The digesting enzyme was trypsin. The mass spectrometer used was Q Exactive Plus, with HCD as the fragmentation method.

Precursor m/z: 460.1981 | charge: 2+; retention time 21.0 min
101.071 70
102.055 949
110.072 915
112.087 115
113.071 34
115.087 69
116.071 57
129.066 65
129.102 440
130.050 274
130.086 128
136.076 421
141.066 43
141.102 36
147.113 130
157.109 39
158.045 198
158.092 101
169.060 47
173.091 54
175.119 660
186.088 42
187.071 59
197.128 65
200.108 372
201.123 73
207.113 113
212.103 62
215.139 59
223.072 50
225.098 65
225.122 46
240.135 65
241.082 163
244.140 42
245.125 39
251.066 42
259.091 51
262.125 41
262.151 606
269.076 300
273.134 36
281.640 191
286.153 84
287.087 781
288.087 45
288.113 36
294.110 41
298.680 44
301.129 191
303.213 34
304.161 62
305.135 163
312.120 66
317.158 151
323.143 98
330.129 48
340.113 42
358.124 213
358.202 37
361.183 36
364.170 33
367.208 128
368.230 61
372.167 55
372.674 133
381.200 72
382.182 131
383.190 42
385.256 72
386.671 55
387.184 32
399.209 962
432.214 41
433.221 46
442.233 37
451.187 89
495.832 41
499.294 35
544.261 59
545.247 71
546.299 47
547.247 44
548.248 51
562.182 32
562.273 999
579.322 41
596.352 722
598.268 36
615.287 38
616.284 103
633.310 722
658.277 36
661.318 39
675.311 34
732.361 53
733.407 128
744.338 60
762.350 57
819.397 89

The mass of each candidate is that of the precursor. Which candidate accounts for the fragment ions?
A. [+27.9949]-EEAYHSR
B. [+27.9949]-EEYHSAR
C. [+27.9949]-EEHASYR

The peptide is [+27.9949]-EEAYHSR (A). Ion types: b and y; matched: 11 for A, 7 for B and 6 for C.

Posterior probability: 90%
Identified fragments: [(102.055, "imm(E)"), (110.072, "imm(H)"), (112.087, "imm(R-17)"), (130.050, "a1"), (136.076, "imm(Y)"), (157.109, "y1-18"), (158.045, "b1"), (158.092, "y1-17"), (175.119, "y1"), (225.098, "int HS"), (244.140, "y2-18"), (245.125, "y2-17"), (259.091, "a2"), (262.151, "y2"), (269.076, "b2-18"), (273.134, "int YH-28"), (281.640, "y4^2"), (287.087, "b2"), (301.129, "int YH"), (317.158, "y5^2"), (330.129, "a3"), (340.113, "b3-18"), (358.124, "b3"), (372.167, "int AYH"), (372.674, "y6-18^2"), (381.200, "y3-18"), (382.182, "y3-17"), (399.209, "y3"), (544.261, "y4-18"), (545.247, "y4-17"), (562.273, "y4"), (616.284, "y5-17"), (633.310, "y5"), (744.338, "y6-18"), (762.350, "y6")]